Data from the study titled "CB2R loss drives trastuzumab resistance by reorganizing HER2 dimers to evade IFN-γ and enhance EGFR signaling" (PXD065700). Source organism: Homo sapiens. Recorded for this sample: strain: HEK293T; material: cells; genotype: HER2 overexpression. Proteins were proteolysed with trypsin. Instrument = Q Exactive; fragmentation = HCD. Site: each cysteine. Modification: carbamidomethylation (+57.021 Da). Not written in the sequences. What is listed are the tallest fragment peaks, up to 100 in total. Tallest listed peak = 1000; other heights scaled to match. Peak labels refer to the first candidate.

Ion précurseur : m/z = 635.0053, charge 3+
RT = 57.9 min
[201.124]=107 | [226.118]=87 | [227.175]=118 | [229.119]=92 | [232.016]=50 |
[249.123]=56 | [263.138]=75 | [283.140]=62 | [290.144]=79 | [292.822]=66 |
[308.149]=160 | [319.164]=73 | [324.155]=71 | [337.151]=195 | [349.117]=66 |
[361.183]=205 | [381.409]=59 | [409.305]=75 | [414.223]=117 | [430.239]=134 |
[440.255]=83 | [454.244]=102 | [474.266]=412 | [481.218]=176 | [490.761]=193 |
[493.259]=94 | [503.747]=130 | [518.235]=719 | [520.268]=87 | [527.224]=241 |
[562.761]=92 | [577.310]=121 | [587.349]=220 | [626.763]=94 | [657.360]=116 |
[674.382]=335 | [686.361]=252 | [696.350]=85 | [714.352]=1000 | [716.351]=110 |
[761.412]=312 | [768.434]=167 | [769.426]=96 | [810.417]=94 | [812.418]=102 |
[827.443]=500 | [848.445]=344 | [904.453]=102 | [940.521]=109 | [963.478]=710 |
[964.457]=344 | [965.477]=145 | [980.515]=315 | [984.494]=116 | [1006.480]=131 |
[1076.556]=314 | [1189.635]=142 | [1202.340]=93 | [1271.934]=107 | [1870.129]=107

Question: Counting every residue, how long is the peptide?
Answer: It has 18 residues.

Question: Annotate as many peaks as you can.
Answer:
201.12 internal-SI
227.18 internal-LL
229.12 internal-LD
290.14 y2
308.15 b6(2+)
324.16 internal-PPE
361.18 y3
414.22 b8(2+)
474.27 y4
518.24 b5
587.35 y5
657.36 y6-17
674.38 y6
686.36 a7
696.35 b7-18
714.35 b7
761.41 y7
827.44 b8
848.45 y8
940.52 b9
963.48 y9
1076.56 y10
1189.64 y11

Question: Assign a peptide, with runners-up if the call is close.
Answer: HGPPEPVLLDSSSILADR (prob. 0.99)

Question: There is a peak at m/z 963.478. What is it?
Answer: At m/z 963.478: y9, corresponding to the last 9 residues (DSSSILADR), charge 1+.

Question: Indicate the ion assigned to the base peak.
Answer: The ion at m/z 714.352 is b7, corresponding to the first 7 residues (HGPPEPV), charge 1+.

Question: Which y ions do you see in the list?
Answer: y2, y3, y4, y5, y6, y7, y8, y9, y10 and y11.